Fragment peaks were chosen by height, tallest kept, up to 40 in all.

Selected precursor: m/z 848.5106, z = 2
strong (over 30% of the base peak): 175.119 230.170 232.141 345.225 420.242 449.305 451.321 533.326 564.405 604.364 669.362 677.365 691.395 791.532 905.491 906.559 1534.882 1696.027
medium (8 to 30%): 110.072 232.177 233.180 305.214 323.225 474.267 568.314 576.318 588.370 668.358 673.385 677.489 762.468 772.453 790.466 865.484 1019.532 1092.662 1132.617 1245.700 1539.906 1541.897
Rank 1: [+304.2071]-DLASVN[+0.9840]NLLK[+304.2071]
Confidence: 99%
Lower-ranked matches: nothing close
Mods: a TMTpro tag on the N-terminus, deamidation on N6 and a TMTpro tag on K10 | Elemental formula: C63[13C]14H132N14[15N]4O23 | Monoisotopic mass: 1695.0064 Da | Intensity explained: 53% | Bond coverage: 9 of 9 | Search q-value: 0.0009 | From protein: Spectrin alpha chain, non-erythrocytic 1 (SPTAN1, Q13813) | Location: 1689-1698 | Observed mass: 1695.007 Da | Order not fixed by the main ion series: none
Interpreted peaks: y1+ = 451.321, y2+ = 564.405, y3+ = 677.489, y4+ = 791.532, y5+ = 906.559, y7+ = 1092.662, b1+ = 420.242, b2+ = 533.326, b3+ = 604.364, b4+ = 691.395, b5+ = 790.466, b6+ = 905.491, b7+ = 1019.532, b8+ = 1132.617, b9+ = 1245.700, b4-H2O+ = 673.385, b5-H2O+ = 772.453, a5+ = 762.468, intact tag = 305.214

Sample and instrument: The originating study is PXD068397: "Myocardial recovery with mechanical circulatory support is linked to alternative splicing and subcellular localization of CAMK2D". The sample derives from Homo sapiens. Digest: trypsin. MS/MS acquired on Q Exactive HF-X. Processing: isotope clusters collapsed and converted to charge 1; other peaks left as measured.